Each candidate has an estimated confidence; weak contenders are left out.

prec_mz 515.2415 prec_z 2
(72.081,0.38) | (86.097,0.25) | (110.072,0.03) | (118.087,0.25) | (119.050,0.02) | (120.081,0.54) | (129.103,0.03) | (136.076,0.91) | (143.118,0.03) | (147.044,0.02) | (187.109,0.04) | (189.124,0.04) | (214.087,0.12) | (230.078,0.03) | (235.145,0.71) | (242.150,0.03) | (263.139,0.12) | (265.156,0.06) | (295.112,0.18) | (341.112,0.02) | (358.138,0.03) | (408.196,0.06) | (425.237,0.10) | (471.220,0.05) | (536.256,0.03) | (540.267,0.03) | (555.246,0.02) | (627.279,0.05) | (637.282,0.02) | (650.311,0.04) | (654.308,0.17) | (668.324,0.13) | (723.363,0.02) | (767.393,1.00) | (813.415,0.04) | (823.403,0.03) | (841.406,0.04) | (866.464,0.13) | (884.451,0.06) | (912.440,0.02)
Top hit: FM[+15.9949]IQGGDFV (secure)
Mods: oxidation on M2
Elemental formula: C47H68N10O14S
Explained intensity: 31%
Backbone bonds with an ion: 5 of 8
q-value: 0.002
From protein: Peptidyl-prolyl cis-trans isomerase H (PPIH, O43447)
Position in protein: 72-80
Residues whose order the peaks leave open: F1-M2, G5-D7
Fragment matches:
immonium F 120.08
immonium V 72.08
immonium L/I 86.10
y1 118.09
b2 295.11
b3 408.20
y2 265.16
int(QGGD) 358.14
b4 536.26
int(GGD) 230.08

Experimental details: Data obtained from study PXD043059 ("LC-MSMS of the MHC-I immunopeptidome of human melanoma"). This sample is of Homo sapiens origin. Enzyme: none (no digestion step). Acquisition instrument: orbitrap.